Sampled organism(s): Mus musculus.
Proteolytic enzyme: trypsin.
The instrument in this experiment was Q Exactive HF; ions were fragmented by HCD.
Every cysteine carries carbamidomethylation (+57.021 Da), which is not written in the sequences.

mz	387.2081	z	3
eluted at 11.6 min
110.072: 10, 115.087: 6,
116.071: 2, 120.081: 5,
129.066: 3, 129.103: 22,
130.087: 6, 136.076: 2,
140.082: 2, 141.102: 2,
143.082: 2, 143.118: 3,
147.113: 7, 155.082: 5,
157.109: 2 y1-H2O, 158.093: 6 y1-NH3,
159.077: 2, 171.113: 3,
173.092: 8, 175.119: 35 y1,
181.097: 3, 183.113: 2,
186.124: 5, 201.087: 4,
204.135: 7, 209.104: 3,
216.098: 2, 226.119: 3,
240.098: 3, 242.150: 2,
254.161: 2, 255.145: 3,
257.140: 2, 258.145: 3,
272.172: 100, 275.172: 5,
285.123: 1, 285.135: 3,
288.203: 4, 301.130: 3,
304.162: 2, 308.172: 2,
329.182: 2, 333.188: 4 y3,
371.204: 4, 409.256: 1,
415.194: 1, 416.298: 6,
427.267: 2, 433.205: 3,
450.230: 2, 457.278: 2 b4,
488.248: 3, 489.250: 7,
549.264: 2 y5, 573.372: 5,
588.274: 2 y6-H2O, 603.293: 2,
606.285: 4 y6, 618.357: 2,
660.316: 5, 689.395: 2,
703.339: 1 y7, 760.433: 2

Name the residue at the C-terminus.
It is arginine (R).

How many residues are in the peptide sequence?
Peptide length = 11 residues.

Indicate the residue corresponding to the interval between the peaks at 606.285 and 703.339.
Taking the difference yields 97.054, in agreement with proline (P), residue mass 97.053.

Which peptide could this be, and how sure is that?
1. KSQLPGSESAR - near certain, 99%

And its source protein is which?
Hepatoma-derived growth factor-related protein 2 (Hdgfl2, Q3UMU9), residues 411 to 421.